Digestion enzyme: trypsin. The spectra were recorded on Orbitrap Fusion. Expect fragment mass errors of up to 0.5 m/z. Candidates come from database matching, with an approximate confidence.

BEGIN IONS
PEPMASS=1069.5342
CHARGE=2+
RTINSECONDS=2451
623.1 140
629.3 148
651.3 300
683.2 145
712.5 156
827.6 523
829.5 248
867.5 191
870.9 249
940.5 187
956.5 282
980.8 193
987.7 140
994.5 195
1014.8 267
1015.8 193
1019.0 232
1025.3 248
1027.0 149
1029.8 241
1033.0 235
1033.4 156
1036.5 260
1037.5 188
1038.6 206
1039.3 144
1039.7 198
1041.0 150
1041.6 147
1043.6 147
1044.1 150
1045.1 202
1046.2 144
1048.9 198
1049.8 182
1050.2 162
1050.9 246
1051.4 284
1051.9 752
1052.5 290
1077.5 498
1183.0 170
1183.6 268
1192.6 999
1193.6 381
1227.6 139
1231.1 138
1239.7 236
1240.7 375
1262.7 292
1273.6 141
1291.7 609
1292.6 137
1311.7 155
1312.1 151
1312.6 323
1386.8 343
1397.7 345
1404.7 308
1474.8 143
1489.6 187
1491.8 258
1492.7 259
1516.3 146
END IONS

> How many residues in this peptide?
19 amino acid residues.

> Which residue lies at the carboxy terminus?
Arginine [R].

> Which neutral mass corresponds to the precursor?
Evaluating 2 × (m/z − 1.00728) gives 2137.054 Da.

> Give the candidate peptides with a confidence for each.
TLDVAFSIVDPLTDEPYSR
Confidence: 99%

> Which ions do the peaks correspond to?
b6-H2O 629.3; y5 651.3; b8-H2O 829.5; y7 867.5; b10-H2O 1043.6; y9 1077.5; y10 1192.6; y10+i 1193.6; y11 1291.7; y11+i 1292.6; y12 1404.7; y13-NH3 1474.8; y13 1491.8; y13+i 1492.7

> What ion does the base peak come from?
The identity of the m/z 1192.6 peak is y10: the last 10 residues (DPLTDEPYSR), charge 1+.

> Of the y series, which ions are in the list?
y5, y7, y9, y10, y11, y12 and y13.

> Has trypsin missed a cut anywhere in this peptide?
None present.

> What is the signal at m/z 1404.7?
At m/z 1404.7 the ion is y12, which denotes the last 12 residues (IVDPLTDEPYSR), charge 1+.